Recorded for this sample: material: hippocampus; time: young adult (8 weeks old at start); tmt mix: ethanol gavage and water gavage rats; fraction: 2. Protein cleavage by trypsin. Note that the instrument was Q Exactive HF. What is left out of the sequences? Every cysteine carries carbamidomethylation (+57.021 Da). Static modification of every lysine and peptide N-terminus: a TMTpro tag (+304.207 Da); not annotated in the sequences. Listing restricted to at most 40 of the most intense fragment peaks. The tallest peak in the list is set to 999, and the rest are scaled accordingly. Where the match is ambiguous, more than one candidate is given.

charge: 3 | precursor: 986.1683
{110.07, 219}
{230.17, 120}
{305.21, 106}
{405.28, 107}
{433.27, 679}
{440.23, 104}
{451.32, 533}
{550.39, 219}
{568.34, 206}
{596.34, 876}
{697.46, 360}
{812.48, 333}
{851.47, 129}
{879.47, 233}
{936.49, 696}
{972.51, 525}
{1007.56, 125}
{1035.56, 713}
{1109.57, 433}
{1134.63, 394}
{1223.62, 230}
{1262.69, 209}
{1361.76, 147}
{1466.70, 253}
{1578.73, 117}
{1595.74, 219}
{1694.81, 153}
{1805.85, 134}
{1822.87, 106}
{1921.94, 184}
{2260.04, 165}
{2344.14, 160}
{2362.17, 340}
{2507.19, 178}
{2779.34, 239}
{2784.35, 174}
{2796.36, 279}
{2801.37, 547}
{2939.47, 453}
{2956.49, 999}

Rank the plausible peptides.
QYPWGVVQVENENHCDFVK 99%

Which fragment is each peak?
110.07 -> immonium H, 305.21 -> cleaved tag, 405.28 -> a1, 433.27 -> b1, 440.23 -> int PWGV, 451.32 -> y1, 550.39 -> y2, 568.34 -> a2, 596.34 -> b2, 697.46 -> y3, 812.48 -> y4, 851.47 -> a4, 879.47 -> b4, 936.49 -> b5, 972.51 -> y5, 1007.56 -> a6, 1035.56 -> b6, 1109.57 -> y6, 1134.63 -> b7, 1223.62 -> y7, 1262.69 -> b8, 1361.76 -> b9, 1466.70 -> y9, 1578.73 -> y10-17, 1595.74 -> y10, 1694.81 -> y11, 1805.85 -> y12-17, 1822.87 -> y12, 1921.94 -> y13, 2260.04 -> b16, 2344.14 -> y17-17, 2507.19 -> y18-17, 2956.49 -> p

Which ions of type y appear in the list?
y1, y2, y3, y4, y5, y6, y7, y9, y10, y11, y12 and y13.

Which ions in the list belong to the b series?
b1, b2, b4, b5, b6, b7, b8, b9 and b16.

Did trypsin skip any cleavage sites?
Missed cleavages: none.